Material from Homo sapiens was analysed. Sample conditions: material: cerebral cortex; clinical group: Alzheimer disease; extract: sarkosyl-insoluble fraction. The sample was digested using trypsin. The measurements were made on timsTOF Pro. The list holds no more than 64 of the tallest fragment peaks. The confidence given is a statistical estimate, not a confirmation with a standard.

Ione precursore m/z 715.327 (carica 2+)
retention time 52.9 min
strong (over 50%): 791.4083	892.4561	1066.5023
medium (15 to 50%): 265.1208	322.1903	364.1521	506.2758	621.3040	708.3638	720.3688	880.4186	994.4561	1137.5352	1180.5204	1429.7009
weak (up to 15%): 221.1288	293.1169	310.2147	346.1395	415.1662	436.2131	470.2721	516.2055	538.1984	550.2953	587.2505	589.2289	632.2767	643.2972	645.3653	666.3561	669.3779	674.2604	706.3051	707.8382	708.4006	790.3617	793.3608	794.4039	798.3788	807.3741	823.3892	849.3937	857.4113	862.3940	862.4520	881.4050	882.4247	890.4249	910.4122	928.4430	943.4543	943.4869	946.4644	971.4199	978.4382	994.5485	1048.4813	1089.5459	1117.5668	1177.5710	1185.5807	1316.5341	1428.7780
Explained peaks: 506.2758 = y4, 621.3040 = y5 +D, 720.3688 = y6 +V, 791.4083 = y7 +A, 892.4561 = y8 +T, 1066.5023 = y9 +C[Propionamide], 1137.5352 = y10 +A, 293.1169 = b2 +EY, 364.1521 = b3 +A, 538.1984 = b4 +C[Propionamide], 1048.4813 = y9-H2O, 346.1395 = b3-H2O, 265.1208 = a2
Suggested sequence: EYAC[Propionamide]TAVDMISR - 99%
Calculated mass: 1428.6377 Da
Source protein: Glycerol-3-phosphate dehydrogenase, mitochondrial (GPD2, P43304)
Location: 543-554
Residues the ladder does not order: E1-Y2, M9-R12